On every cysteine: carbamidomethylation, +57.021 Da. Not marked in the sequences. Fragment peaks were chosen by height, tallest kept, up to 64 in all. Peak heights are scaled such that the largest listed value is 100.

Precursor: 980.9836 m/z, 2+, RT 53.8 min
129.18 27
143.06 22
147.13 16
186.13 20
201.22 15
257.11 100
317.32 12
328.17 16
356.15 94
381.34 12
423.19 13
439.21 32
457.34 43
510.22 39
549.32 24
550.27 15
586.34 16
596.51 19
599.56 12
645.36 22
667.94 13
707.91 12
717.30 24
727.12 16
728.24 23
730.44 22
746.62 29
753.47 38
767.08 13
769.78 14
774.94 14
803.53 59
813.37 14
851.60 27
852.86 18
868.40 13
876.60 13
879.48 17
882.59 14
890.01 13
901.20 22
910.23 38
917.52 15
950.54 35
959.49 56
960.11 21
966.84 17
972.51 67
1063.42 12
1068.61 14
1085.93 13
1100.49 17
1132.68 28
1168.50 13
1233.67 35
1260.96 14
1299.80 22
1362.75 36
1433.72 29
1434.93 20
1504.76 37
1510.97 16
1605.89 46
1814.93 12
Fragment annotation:
| m/z | ion |
|---|---|
| 147.13 | y1 |
| 317.32 | y3 |
| 1132.68 | y11 |
| 1233.67 | y12 |
| 1362.75 | y13 |
| 1433.72 | y14 |
| 717.30 | y14++ |
| 1504.76 | y15 |
| 1605.89 | y16 |
| 803.53 | y16++ |
| 852.86 | y17++ |
| 910.23 | y18++ |
| 143.06 | b1 |
| 257.11 | b2 |
| 356.15 | b3 |
| 457.34 | b4 |
| 599.56 | b6 |
| 728.24 | b7 |
| 1814.93 | b18 |
| 129.18 | y1-H2O |
| 901.20 | y18-H2O++ |
| 439.21 | b4-H2O |
| 510.22 | b5-H2O |
| 882.59 | b9-H2O |
| 328.17 | a3 |
Putative IDs:
* [Carbamyl]-VNVTAAETADDASRAEAVK - probable, 90%
Formula: C79H133N25O33; Explained intensity: 52%; Cleavages seen: 10 of 18; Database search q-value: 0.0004; Observed mass: 1959.953 Da; Residues the ladder does not order: A9-E16, A17-V18

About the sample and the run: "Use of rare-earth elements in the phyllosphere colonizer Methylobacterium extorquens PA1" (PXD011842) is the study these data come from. The sample was obtained from Methylorubrum extorquens PA1. Conditions of this sample: strain: PA1; material: bacterial cells. Enzyme: trypsin. Acquired on Orbitrap Fusion with HCD. The fragment scans are low resolution (about ±0.5 m/z).